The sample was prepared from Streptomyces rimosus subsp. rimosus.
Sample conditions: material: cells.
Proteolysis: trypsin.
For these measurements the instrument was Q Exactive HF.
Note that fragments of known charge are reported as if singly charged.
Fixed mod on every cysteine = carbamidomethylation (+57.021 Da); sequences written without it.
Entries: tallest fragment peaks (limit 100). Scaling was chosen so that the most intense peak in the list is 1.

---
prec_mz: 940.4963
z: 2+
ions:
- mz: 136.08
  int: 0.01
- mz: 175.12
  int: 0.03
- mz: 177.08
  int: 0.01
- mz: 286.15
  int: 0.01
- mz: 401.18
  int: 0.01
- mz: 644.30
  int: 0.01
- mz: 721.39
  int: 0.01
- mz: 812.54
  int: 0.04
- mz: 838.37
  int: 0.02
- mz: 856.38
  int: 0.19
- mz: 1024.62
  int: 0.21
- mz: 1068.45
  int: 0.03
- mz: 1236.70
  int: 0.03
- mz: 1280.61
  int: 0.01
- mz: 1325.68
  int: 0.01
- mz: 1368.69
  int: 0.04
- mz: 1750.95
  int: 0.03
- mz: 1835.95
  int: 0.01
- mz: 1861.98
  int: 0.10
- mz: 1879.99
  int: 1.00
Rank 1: ERDTAAPDPDVLVVVGAR, probability 90%
Modified residues: none
Theoretical neutral mass: 1878.9799 Da
Precursor mass error: -1.0 ppm
Intensity explained: 89%
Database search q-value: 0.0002
From protein: 3-oxoacyl-[acyl-carrier-protein] synthase 3 (fabH1, A0ABY3YY91)
Location: 83-100
Measured neutral mass: 1878.978 Da
Order taken from the database: T4-A6, P7-D8, P9-D10, V11-L12, V13-A17
Labelled peaks: 1879.99 [prec], 1024.62 [y10], 856.38 [b8], 812.54 [y8], 1236.70 [y12], 1750.95 [y17], 175.12 [y1], 1068.45 [b10], 838.37 [b8-18], 286.15 [b2], 401.18 [b3], 1280.61 [b12], 644.30 [b6]